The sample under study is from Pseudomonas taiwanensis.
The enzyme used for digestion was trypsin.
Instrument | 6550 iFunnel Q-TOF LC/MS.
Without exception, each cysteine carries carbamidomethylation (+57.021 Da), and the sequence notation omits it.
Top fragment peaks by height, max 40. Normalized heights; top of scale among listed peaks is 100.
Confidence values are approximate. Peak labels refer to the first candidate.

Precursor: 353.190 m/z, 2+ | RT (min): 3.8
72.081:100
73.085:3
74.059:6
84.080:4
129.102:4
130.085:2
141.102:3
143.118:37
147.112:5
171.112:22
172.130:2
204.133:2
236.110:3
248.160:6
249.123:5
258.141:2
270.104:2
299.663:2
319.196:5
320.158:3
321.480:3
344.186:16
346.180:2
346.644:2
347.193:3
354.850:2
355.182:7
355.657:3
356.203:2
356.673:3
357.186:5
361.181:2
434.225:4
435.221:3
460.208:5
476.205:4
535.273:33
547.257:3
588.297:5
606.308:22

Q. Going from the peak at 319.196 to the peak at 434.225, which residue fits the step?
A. The step is 115.029; aspartate (D) has residue mass 115.027 and matches it.

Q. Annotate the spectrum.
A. 147.112 (y1 +K) | 248.160 (y2 +T) | 319.196 (y3 +A) | 434.225 (y4 +D) | 535.273 (y5 +T) | 606.308 (y6 +A) | 171.112 (b2 +VA) | 129.102 (y1-H2O) | 130.085 (y1-NH3) | 588.297 (y6-H2O) | 143.118 (a2) | 344.186 (parent-H2O 2+) | 72.081 (imm V) | 74.059 (imm T) | 84.080 (imm K-NH3) | 73.085 (imm V 13C)

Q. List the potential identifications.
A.
1) VATDATK: 99%

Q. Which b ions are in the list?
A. b2.

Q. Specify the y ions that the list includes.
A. y1, y2, y3, y4, y5 and y6.

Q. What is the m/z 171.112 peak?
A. m/z 171.112 is identified as b2, representing the first 2 residues (VA), charge 1+.

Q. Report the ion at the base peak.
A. m/z 72.081 is labelled imm V, which refers to the immonium ion of valine.